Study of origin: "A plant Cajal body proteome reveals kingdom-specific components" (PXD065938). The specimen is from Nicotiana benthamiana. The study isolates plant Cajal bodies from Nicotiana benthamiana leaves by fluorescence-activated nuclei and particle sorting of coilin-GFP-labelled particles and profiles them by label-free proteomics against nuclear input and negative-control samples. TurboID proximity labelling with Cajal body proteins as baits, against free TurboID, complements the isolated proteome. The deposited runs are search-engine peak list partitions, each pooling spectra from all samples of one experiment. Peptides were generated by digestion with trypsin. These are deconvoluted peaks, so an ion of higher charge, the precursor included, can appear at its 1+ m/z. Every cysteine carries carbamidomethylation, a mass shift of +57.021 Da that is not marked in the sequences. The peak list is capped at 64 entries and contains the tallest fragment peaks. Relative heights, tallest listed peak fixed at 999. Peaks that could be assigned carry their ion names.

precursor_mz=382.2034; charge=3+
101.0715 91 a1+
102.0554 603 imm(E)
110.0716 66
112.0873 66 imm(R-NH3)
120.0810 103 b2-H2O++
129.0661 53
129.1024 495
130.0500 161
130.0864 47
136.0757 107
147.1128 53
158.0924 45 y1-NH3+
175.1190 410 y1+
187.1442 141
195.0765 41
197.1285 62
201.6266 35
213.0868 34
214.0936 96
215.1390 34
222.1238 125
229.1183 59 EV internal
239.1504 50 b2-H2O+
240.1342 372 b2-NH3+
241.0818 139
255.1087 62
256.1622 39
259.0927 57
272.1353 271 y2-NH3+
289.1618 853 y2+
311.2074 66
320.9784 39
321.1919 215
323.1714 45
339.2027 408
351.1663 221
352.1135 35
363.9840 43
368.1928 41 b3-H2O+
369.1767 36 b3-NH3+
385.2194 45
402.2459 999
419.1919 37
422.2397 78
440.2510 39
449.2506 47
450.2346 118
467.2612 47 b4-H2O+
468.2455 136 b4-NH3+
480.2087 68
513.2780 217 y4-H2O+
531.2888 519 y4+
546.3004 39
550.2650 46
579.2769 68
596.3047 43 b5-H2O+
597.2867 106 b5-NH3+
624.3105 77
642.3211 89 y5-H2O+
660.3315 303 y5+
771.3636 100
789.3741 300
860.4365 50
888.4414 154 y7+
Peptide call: QKEVELENR (0.90)
Mods: none
Elemental formula: C47H81N15O18
Calculated monoisotopic mass: 1143.5884 Da
Error: -0.0 ppm
Share of listed intensity explained: 48%
Cleavages seen: 5 of 8
Residues the ladder does not order: Q1-K2, E3-V4, L6-E7